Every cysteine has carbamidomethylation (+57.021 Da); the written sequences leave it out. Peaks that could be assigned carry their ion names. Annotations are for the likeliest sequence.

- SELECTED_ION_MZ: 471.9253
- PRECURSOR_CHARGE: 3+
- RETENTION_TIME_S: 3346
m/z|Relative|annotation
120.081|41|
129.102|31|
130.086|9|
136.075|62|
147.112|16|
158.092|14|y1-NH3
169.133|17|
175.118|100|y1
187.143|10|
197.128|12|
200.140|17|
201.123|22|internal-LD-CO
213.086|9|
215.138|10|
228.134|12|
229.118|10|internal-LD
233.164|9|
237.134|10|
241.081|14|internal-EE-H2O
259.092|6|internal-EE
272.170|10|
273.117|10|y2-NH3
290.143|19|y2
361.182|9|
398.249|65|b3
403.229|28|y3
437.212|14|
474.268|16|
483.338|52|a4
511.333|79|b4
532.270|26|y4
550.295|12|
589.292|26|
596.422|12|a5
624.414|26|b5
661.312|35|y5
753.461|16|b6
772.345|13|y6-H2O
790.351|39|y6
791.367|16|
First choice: RIQLLEEELDR (0.99)
Modified residues: none
Share of listed intensity explained: 61%
Cleavages seen: 8 of 10
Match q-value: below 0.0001
Species: Mus musculus
Order taken from the database: R1-Q3

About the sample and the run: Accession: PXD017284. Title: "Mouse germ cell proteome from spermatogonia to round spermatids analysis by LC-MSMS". The sample was prepared from Mus musculus. Sample details: material: male germ cells; fraction: fraction 1. Digest: trypsin. Instrument: Q Exactive HF; fragmentation: HCD.